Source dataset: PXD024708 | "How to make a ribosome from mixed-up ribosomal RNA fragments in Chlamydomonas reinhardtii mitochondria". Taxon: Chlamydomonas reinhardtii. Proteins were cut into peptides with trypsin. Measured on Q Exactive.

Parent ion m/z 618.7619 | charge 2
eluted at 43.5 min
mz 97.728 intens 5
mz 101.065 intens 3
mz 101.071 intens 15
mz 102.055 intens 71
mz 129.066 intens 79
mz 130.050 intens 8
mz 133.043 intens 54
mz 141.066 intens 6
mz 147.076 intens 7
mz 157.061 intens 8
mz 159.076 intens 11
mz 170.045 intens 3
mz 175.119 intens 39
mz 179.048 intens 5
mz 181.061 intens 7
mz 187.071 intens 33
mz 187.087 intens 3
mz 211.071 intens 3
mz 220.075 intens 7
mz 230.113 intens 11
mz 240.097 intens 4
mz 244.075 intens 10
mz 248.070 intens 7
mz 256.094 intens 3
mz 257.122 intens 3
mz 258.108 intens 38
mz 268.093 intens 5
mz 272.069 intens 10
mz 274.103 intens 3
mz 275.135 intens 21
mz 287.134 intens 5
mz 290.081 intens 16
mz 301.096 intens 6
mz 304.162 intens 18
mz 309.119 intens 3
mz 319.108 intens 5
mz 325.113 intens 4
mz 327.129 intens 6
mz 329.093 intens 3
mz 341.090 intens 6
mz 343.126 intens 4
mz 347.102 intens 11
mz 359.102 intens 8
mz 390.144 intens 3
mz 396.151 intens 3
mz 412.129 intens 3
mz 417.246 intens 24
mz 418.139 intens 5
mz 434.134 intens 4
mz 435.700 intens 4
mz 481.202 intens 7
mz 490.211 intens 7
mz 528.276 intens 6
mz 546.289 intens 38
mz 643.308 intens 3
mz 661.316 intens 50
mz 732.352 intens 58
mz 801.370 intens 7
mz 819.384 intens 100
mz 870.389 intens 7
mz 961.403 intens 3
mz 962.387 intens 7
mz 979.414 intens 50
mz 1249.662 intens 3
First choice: AGEC(cam)SADELER
Posterior probability: 99%
Other possibilities: none in contention
Modified residues: carbamidomethylation on C4
Formula: C47H77N15O22S
Monoisotopic mass: 1235.5088 Da
Intensity explained: 85%
Neutral mass: 1235.509 Da
Order not shown by the fragments: A1-G2
Fragment matches: 101.071 is a2; 102.055 is immonium E; 129.066 is b2; 133.043 is immonium C(cam); 141.066 is int(SA-H2O); 159.076 is int(SA); 175.119 is y1; 187.071 is int(GE); 220.075 is int(C(cam)S-CO); 230.113 is a3; 240.097 is b3-H2O; 248.070 is int(C(cam)S); 256.094 is int(SAD-H2O); 258.108 is b3; 272.069 is int(EC(cam)-H2O); 274.103 is int(SAD); 287.134 is y2-NH3; 290.081 is int(EC(cam)); 301.096 is int(C(cam)SA-H2O); 304.162 is y2; 319.108 is int(C(cam)SA); 329.093 is int(GEC(cam)-H2O); 347.102 is int(GEC(cam)); 390.144 is a4; 417.246 is y3; 418.139 is b4; 434.134 is int(GEC(cam)S); 481.202 is y8-H2O++; 490.211 is y8++; 528.276 is y4-H2O; 546.289 is y4; 643.308 is y5-H2O; 661.316 is y5; 732.352 is y6; 801.370 is y7-H2O; 819.384 is y7; 961.403 is y8-H2O; 962.387 is y8-NH3; 979.414 is y8